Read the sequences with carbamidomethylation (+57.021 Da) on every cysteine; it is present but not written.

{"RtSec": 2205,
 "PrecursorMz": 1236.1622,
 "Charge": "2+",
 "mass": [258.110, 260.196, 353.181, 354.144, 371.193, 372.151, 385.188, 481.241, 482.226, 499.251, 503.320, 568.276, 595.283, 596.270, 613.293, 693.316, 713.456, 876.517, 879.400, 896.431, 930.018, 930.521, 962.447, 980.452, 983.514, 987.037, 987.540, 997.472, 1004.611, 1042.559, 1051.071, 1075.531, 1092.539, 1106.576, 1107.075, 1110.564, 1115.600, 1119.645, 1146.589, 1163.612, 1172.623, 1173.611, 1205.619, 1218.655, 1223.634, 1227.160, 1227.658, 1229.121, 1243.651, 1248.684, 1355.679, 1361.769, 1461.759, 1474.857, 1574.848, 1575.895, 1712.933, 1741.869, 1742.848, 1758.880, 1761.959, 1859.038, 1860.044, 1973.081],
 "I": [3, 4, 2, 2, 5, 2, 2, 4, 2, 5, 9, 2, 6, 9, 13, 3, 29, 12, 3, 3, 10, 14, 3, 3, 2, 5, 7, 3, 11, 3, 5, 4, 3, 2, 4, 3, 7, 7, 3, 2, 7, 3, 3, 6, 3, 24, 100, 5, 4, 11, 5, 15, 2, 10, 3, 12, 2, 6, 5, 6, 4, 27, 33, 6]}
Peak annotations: 260.196 [y2]; 503.320 [y5]; 713.456 [y7]; 876.517 [y8]; 1004.611 [y9]; 1119.645 [y10]; 1248.684 [y11]; 1361.769 [y12]; 1474.857 [y13]; 1575.895 [y14]; 1761.959 [y15]; 1859.038 [y16]; 930.018 [y16^2]; 1973.081 [y17]; 987.037 [y17^2]; 1051.071 [y18^2]; 1115.600 [y19^2]; 371.193 [b3]; 499.251 [b4]; 613.293 [b5]; 896.431 [b7]; 997.472 [b8]; 1110.564 [b9]; 1223.634 [b10]; 1758.880 [b14]; 1106.576 [b19^2]; 1042.559 [y18-17^2]; 1107.075 [y19-17^2]; 1163.612 [y20-17^2]; 353.181 [b3-18]; 481.241 [b4-18]; 482.226 [b4-17]; 595.283 [b5-18]; 596.270 [b5-17]; 693.316 [b6-17]; 879.400 [b7-17]; 980.452 [b8-17]; 1092.539 [b9-18]; 1205.619 [b10-18]; 1741.869 [b14-17]; 1227.160 [p-18^2]; 1227.658 [p-17^2]; 258.110 [internal-EQ]; 354.144 [internal-EQN-18]; 372.151 [internal-EQN]; 385.188 [internal-PWT]; 930.521 [y16^2+i]; 987.540 [y17^2+i]; 1860.044 [y16+i]
Shortlist:
#1 QIEQNPWTLLEDKYPIGSVIK [99%]
Modifications: none; Calculated monoisotopic mass: 2470.3108 Da; Error: -0.4 ppm; Explained intensity: 89%; Cleavages seen: 15 of 20; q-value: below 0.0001; Stretches of unproven order: Q1-I2, P15-I16, G17-V19, I20-K21

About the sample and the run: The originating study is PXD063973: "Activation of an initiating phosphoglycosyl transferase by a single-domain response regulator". In terms of species, the sample is from Myxococcus xanthus DK 1622. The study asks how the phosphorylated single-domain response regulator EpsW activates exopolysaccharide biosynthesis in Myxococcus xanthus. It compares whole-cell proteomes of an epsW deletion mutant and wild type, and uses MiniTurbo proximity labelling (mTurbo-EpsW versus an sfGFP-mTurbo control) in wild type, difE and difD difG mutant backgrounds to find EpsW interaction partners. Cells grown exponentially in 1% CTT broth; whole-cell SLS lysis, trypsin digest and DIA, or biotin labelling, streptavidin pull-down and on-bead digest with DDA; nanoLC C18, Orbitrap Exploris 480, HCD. Sample conditions: strain: DK1622 background; material: cells. Proteolysis was carried out with trypsin. Fragment spectra were generated by HCD and measured on Orbitrap Exploris 480.